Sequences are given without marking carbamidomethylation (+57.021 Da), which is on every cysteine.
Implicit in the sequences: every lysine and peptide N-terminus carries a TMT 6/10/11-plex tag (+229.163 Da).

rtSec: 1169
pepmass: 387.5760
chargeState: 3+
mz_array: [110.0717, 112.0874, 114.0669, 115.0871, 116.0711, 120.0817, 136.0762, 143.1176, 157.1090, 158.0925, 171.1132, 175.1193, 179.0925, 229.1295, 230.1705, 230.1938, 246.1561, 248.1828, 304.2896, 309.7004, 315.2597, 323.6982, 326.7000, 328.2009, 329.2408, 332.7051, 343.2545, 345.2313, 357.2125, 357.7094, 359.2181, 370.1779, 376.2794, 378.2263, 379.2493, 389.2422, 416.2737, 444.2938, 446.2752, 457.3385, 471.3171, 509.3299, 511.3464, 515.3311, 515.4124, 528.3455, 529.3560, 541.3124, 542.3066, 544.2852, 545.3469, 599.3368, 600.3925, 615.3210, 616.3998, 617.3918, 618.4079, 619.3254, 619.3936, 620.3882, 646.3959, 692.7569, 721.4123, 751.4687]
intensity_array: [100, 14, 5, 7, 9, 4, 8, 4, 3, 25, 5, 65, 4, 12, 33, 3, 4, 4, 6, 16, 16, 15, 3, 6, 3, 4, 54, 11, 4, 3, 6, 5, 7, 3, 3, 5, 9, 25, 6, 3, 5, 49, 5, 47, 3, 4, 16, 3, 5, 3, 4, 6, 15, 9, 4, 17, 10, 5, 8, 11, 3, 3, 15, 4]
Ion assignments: y1 175.1193 | y2 246.1561 | y4 444.2938 | y5 515.3311 | y6(2+) 326.7000 | y7 721.4123 | b1 343.2545 | b3 509.3299 | b4 646.3959 | b4(2+) 323.6982 | b5(2+) 359.2181 | y1-H2O 157.1090 | y1-NH3 158.0925 | y2-NH3 229.1295 | y3-NH3 328.2009 | a1 315.2597 | AV-CO internal 143.1176 | AV internal 171.1132 | imm H 110.0717 | imm R-NH3 112.0874 | whole tag 230.1705
First choice: IPS[Dehydrated]HAVVAR
Posterior probability: 90%
Modified residues: dehydration on S3; Calculated mass: 1159.7029 Da; Precursor error: +2.8 ppm; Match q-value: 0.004; Observed mass: 1159.706 Da; Order taken from the database: none

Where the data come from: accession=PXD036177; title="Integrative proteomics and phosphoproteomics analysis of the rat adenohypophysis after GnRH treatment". Derived from Rattus norvegicus. Sample details: material: adenohypophysis; multiplexed conditions: negative control and GnRH (gonadorelin) treated. enzyme=trypsin. The peptide ions were fragmented by HCD; the mass spectrometer was Q Exactive HF.